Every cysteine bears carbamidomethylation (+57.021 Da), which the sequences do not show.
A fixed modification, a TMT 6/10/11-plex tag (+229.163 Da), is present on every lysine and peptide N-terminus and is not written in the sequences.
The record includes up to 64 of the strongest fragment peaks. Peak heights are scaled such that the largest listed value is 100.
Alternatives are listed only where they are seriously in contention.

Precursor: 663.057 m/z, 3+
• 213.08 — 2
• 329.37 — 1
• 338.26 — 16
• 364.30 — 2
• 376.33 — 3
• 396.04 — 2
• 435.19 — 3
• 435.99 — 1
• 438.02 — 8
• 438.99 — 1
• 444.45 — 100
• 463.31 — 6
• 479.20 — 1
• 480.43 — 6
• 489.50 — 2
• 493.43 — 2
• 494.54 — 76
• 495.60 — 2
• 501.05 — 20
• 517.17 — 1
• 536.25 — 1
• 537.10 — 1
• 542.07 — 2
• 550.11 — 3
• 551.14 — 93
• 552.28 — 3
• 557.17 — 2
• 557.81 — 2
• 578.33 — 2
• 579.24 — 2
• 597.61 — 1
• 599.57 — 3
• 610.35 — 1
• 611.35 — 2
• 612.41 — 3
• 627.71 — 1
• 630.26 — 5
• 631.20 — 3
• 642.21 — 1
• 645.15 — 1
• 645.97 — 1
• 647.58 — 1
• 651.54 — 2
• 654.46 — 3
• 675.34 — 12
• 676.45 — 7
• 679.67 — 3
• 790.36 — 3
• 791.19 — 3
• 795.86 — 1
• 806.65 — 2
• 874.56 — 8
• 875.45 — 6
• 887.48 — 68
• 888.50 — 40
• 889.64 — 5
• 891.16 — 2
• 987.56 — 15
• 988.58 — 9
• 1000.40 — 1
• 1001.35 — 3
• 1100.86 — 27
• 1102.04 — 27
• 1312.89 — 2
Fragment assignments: {"y1+": 376.33, "y2+": 463.31, "y3+": 578.33, "y4+": 675.34, "y4++": 338.26, "y5+": 790.36, "y6+": 887.48, "y6++": 444.45, "y7++": 501.05, "y10++": 679.67, "b4+": 630.26, "b5++": 364.30, "b6+": 874.56, "b6++": 438.02, "b7+": 987.56, "b7++": 494.54, "b8+": 1100.86, "b8++": 551.14, "b9++": 599.57, "b4-H2O+": 612.41, "b4+ M+1": 631.20, "y6+ M+1": 888.50, "b7+ M+1": 988.58}
Hits:
#1 SLSLPFILPDPDSK, 99%
Theoretical neutral mass: 1986.1443 Da; Matched intensity: 82%; Backbone bonds with an ion: 10 of 13; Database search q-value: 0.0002; From protein: F-box domain-containing protein (PAPYR_3496, A0ABQ8UMQ5); Position in protein: 384-397

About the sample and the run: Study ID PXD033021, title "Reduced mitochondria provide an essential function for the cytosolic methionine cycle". organism=Paratrimastix pyriformis. Differential centrifugation fractions (9 pellets plus cytosol); SP3 trypsin digestion; TMT10plex labelling; pooled and high-pH reversed-phase fractionated into 8 fractions; nanoLC on 50 cm EASY-Spray column, Orbitrap Fusion SPS-MS3. Proteolytic enzyme: trypsin. The instrument was Orbitrap Fusion, and the fragmentation method was CID. Fragments were measured at unit resolution, so match them within 0.5 m/z.